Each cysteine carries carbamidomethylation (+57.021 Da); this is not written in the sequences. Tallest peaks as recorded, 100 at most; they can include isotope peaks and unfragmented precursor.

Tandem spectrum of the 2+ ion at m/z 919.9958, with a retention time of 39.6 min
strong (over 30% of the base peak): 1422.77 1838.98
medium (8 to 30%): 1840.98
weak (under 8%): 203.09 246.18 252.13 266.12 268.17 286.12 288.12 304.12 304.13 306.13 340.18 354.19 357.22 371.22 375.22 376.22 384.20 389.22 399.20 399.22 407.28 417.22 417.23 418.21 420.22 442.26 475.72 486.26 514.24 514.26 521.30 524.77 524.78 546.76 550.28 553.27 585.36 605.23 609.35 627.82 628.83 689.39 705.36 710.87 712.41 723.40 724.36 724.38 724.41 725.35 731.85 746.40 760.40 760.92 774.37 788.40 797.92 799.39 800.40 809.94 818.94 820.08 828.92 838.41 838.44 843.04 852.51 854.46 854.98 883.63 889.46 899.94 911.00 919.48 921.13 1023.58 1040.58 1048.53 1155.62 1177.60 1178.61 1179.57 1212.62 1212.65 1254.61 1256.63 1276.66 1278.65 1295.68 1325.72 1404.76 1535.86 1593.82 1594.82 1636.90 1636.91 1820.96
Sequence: MATIPIGDQGRNPIEVK
Match probability: 0.99
Other possibilities: n/a
PTMs: none
Mass error: +2.7 ppm
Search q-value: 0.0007
Observed mass: 1837.977 Da
Cleavage: one end was not made by the enzyme
Annotated peaks:
1838.98  precursor
1422.77  y13
286.12  b3-H2O
399.20  b4-H2O
1040.58  y9
585.36  y5
304.13  b3
1636.90  y15
1535.86  y14
838.44  b16-NH3^2+
1212.65  y11
1155.62  y10
788.40  b15-H2O^2+
1404.76  y13-H2O
246.18  y2
911.00  precursor-H2O^2+
724.38  b14-NH3^2+
854.46  y16^2+
417.22  b4
1593.82  b15
818.94  y15^2+
1254.61  b12
809.94  y15-H2O^2+
357.22  y3-H2O
799.39  b8
1325.72  y12
1594.82  b15 isotope
389.22  a4
609.35  b6-H2O
514.26  b5
375.22  y3
800.40  b8 isotope
268.17  PIG internal
627.82  b12^2+
203.09  b2
1023.58  y9-NH3

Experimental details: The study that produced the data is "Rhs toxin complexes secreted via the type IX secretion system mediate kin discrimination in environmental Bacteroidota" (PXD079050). The specimen is from Chryseobacterium nematophagum. The digest was prepared with trypsin. The data come from timsTOF HT.